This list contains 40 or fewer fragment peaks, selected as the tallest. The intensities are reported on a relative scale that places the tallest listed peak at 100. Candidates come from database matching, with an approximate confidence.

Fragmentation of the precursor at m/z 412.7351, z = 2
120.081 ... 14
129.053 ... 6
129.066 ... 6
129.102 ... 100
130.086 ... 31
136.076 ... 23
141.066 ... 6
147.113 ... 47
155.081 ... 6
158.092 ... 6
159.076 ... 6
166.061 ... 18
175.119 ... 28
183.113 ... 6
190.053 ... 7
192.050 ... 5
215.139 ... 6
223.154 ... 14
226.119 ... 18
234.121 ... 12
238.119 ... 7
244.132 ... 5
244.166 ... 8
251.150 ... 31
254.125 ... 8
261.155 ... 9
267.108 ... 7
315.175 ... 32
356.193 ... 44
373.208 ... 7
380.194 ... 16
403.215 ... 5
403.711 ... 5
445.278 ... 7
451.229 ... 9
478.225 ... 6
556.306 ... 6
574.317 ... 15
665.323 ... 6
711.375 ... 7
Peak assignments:
147.113  y1
261.155  y2
445.278  y4
574.317  y5
711.375  y6
356.193  y6++
251.150  b2
380.194  b3
129.102  y1-H2O
130.086  y1-NH3
244.132  y2-NH3
556.306  y5-H2O
223.154  a2
451.229  internal HELA
Peptide: LHELANK
Probability: 0.99
Formula: C36H61N11O11 | Cleavages seen: 5 of 6 | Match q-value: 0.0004 | Measured neutral mass: 823.456 Da | Residues whose order the peaks leave open: L4-A5

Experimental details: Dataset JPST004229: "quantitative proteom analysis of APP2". The sample was prepared from Arabidopsis thaliana. The protease used was trypsin. MS2 spectra: HCD, acquired on Orbitrap Exploris 480.